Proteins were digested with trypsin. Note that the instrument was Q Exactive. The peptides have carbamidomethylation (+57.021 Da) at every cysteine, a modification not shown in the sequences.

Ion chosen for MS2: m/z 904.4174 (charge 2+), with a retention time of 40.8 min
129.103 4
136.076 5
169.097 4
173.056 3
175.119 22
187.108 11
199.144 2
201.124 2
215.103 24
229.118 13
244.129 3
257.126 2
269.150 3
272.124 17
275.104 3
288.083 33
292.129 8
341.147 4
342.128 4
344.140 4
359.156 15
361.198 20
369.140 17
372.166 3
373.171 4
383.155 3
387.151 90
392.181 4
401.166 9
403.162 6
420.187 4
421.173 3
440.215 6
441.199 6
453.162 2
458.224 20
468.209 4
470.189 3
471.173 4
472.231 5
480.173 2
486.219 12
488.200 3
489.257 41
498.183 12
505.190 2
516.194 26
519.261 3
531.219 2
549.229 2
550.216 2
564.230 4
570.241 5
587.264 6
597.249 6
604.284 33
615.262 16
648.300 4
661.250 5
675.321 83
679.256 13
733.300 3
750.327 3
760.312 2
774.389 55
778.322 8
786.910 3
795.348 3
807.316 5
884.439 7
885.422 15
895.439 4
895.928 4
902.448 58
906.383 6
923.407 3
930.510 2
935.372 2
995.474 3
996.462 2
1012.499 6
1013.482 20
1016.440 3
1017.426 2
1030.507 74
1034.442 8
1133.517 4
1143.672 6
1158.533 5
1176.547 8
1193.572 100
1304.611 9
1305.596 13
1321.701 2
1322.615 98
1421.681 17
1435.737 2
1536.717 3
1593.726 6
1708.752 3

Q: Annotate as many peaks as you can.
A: y1 = 175.119 | y2 = 361.198 | y3 = 489.257 | y4 = 604.284 | y5 = 675.321 | y6 = 774.389 | y7 = 902.448 | y8 = 1030.507 | y9 = 1193.572 | y10 = 1322.615 | y11 = 1421.681 | y12 = 1536.717 | y13 = 1593.726 | y14 = 1708.752 | b2 = 215.103 | b3 = 272.124 | b4 = 387.151 | b5 = 486.219 | b6 = 615.262 | b7 = 778.322 | b8 = 906.383 | b9 = 1034.442 | b10 = 1133.517 | y3-NH3 = 472.231 | y7-H2O = 884.439 | y7-NH3 = 885.422 | y8-H2O = 1012.499 | y8-NH3 = 1013.482 | y9-NH3 = 1176.547 | y10-H2O = 1304.611 | y10-NH3 = 1305.596 | b4-H2O = 369.140 | b5-H2O = 468.209 | b6-H2O = 597.249 | b7-H2O = 760.312 | b9-H2O = 1016.440 | a2 = 187.108 | a3 = 244.129 | a4 = 359.156 | a5 = 458.224 | a6 = 587.264 | a7 = 750.327 | int DG = 173.056 | int VE-CO = 201.124 | int VE = 229.118 | int QQ = 257.126 | int DGD = 288.083 | int YQ = 292.129 | int DVE = 344.140 | int VEY = 392.181 | int GDVE = 401.166 | int EYQ-H2O = 403.162 | int YQQ = 420.187 | int EYQ = 421.173 | int YQQV = 519.261 | int EYQQ = 549.229 | Imm-Y = 136.076 | b9-H2O isotope = 1017.426

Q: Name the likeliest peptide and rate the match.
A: VDGDVEYQQVADQWR
Confidence in the match: very high, 99%

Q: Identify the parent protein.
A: Sulfite reductase [NADPH] flavoprotein alpha-component (cysJ, Q7N8L6), residues 183 to 197.

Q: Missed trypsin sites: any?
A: No, none.

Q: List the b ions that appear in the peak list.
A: b2, b3, b4, b5, b6, b7, b8, b9 and b10.